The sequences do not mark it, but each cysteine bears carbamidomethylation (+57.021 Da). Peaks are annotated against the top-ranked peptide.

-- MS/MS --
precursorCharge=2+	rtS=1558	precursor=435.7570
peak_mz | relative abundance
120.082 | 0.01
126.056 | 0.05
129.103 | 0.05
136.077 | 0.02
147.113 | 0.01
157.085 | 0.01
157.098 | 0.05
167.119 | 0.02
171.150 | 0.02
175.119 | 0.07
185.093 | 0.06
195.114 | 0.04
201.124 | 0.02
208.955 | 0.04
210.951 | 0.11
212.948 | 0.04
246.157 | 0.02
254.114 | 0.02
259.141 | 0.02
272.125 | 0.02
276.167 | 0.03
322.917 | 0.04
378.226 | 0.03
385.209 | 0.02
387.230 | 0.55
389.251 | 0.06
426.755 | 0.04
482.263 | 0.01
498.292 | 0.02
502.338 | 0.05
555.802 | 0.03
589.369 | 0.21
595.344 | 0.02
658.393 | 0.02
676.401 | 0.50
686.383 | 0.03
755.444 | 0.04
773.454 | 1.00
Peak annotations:
  157.10 int(PS-CO)
  167.12 a2
  175.12 y1
  185.09 int(PS)
  195.11 b2
  201.12 int(SL)
  254.11 int(PSS-H2O)
  259.14 y2-NH3
  272.13 int(PSS)
  276.17 y2
  378.23 y7-H2O++
  385.21 int(PSSL)
  387.23 y7++
  389.25 y3
  426.76 precursor-H2O++
  482.26 b5
  498.29 int(PSSLI)
  502.34 y4
  589.37 y5
  595.34 b6
  658.39 y6-H2O
  676.40 y6
  755.44 y7-H2O
  773.45 y7
Plausible peptides:
  PPSSLITR - 0.99
Mods: none; Chemical formula: C38H67N11O12; Monoisotopic mass: 869.4971 Da; From protein: Integrin-linked kinase-associated serine/threonine phosphatase 2C (ILKAP, Q9H0C8); Location: 137-144; Precursor neutral mass: 869.499 Da

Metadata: Sample: Homo sapiens. Digestion enzyme: trypsin. Fragmented using HCD.